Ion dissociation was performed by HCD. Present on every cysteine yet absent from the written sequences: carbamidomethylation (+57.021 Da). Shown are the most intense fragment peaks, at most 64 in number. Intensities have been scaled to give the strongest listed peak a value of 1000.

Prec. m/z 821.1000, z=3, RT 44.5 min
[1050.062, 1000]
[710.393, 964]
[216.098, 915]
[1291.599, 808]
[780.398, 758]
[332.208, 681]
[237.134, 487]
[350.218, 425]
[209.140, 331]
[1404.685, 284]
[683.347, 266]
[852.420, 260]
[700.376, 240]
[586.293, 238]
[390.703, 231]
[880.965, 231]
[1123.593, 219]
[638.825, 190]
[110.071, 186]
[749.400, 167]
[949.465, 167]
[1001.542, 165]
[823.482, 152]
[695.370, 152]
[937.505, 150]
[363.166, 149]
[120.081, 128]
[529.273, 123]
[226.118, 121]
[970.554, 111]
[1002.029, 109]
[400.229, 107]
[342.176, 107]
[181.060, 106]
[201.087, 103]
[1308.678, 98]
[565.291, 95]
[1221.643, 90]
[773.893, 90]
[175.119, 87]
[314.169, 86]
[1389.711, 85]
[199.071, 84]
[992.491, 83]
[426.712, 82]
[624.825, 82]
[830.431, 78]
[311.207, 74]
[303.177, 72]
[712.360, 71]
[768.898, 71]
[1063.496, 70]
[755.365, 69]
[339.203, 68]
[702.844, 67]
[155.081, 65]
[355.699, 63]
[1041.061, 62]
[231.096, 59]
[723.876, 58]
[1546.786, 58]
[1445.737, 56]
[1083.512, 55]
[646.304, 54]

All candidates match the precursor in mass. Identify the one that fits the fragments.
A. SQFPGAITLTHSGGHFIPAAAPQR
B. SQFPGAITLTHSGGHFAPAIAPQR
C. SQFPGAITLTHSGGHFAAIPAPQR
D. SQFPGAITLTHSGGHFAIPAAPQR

Result: A, SQFPGAITLTHSGGHFIPAAAPQR. The counts of b and y ions that match are 20 for A, 18 for B, 18 for C and 18 for D.

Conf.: 90%
Fragment assignments: 110.071 [H immonium]; 120.081 [F immonium]; 155.081 [internal-PG]; 175.119 [y1]; 199.071 [b2-NH3]; 216.098 [b2]; 226.118 [internal-PQ]; 303.177 [y2]; 339.203 [internal-PGAI]; 355.699 [y7++]; 363.166 [b3]; 400.229 [y3]; 683.347 [b7-H2O]; 700.376 [y21+++]; 710.393 [y7]; 749.400 [y22+++]; 773.893 [y15++]; 823.482 [y8]; 830.431 [y16++]; 880.965 [y17++]; 937.505 [y18++]; 970.554 [y9]; 1001.542 [y20++]; 1041.061 [y21-H2O++]; 1050.062 [y21++]; 1123.593 [y22++]; 1221.643 [y12]; 1308.678 [y13]; 1445.737 [y14]; 1546.786 [y15]